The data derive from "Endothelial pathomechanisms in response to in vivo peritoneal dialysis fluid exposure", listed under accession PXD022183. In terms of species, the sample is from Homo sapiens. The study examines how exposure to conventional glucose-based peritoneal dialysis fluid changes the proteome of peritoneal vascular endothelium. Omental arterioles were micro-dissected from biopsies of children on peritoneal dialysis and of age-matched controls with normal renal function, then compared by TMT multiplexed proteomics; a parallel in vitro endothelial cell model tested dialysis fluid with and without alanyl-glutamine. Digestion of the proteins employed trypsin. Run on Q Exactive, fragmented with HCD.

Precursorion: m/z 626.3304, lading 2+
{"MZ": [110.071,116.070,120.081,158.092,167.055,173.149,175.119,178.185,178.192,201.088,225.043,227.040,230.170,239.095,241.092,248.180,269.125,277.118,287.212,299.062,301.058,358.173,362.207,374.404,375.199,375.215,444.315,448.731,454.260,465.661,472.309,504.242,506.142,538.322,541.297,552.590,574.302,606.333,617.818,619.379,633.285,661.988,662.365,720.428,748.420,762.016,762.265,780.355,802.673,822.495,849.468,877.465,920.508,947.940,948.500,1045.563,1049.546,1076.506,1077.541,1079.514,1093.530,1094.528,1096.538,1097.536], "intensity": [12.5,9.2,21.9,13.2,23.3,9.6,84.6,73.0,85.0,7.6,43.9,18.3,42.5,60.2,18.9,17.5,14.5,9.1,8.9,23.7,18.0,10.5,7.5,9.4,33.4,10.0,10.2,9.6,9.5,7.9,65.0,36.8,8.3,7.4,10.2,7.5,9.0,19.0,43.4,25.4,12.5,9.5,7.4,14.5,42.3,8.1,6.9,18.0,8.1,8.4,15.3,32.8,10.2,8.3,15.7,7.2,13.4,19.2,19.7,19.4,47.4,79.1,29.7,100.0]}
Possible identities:
1. NK[+229.1629]FEEAER | near certain, 99%
PTMs: a TMT 6/10/11-plex tag on K2; Molecular formula: C51[13C]4H87N14[15N]O18; Calculated mass: 1250.6458 Da; Explained intensity: 39%; Bonds covered: 6 of 7; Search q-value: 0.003; From protein: Glucosidase 2 subunit beta (PRKCSH, P14314)
Ion assignments:
- 120.081: imm(F)
- 158.092: y1-NH3
- 175.119: y1
- 230.170: cleaved tag
- 358.173: y3-NH3
- 375.199: y3
- 444.315: a2
- 472.309: b2
- 504.242: y4
- 617.818: parent-NH3(2+)
- 619.379: b3
- 633.285: y5
- 720.428: a4
- 748.420: b4
- 780.355: y6
- 849.468: a5
- 877.465: b5
- 920.508: a6
- 948.500: b6
- 1049.546: a7
- 1077.541: b7